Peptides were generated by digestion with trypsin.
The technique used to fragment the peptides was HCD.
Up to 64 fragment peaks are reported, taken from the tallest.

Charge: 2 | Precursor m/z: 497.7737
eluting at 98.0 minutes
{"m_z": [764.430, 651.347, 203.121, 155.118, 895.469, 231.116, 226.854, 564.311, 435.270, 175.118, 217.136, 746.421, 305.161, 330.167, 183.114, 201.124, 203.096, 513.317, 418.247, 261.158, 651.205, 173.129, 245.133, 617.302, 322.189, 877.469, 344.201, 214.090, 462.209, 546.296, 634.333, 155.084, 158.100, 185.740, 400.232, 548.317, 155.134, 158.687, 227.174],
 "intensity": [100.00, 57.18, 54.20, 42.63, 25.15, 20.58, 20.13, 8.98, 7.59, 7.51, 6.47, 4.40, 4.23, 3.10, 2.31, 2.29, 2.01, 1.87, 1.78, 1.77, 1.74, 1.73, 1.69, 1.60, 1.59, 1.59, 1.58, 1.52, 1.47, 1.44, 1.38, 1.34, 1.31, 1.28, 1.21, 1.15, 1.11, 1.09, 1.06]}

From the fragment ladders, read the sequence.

Precursor record: m/z 497.7737 | charge 2+ | neutral mass 993.533 Da.

y series, C-terminal residue first, counted from water plus a proton (19.018):
y1 175.118: +156.100 = R
y2 322.189: +147.071 = F
y3 435.270: +113.081 = L/I
y4 564.311: +129.041 = E
y5 651.347: +87.036 = S
y6 764.430: +113.083 = L/I
y7 895.469: +131.039 = M
Taking the last y ion from MH+ leaves 99.07 = V

b ladder, read from the N-terminal end, beginning with a proton (1.007):
b2 231.116: +230.109 = a gap that may be E + T, or M + V (this step gives no order)
b3 344.201: +113.085 = L/I

We match the spectrum to VMLSELFR, calculated mass 993.532 Da. Telling L from I takes more than these masses.

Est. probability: 99%
Peak identities: 764.430 [y6], 651.347 [y5], 203.121 [a2], 895.469 [y7], 231.116 [b2], 564.311 [y4], 435.270 [y3], 175.118 [y1], 217.136 [int ML-CO], 746.421 [y6-H2O], 305.161 [y2-NH3], 330.167 [int LSE], 183.114 [int LS-H2O], 201.124 [int LS], 418.247 [y3-NH3], 261.158 [int LF], 173.129 [int LS-CO], 245.133 [int ML], 322.189 [y2], 877.469 [y7-H2O], 344.201 [b3], 546.296 [y4-H2O]